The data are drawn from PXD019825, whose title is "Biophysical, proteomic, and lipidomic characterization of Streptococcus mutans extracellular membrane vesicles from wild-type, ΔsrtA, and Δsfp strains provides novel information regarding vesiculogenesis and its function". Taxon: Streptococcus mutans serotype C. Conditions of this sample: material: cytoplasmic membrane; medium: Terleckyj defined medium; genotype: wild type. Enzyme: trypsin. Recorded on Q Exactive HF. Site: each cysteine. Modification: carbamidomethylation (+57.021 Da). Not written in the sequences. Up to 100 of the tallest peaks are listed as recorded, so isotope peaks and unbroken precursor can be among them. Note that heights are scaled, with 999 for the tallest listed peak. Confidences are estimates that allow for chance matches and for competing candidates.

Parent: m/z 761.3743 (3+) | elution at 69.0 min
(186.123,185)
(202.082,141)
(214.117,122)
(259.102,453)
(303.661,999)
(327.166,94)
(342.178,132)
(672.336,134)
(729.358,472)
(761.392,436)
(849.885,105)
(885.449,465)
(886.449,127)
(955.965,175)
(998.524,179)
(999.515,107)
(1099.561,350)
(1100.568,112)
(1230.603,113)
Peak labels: 672.336 [y6] | 729.358 [y7] | 885.449 [y9] | 998.524 [y10] | 1099.561 [y11] | 1230.603 [y12] | 849.885 [y16^2] | 955.965 [y18^2] | 202.082 [b2] | 259.102 [b3] | 214.117 [internal GVG] | 886.449 [y9 M+1] | 1100.568 [y11 M+1]
Best candidate: SNGIIVTN[Deamidated]DHMTLGVGPGQTNR
ID confidence: tentative
Could also be: n/a
Neutral mass: 2281.101 Da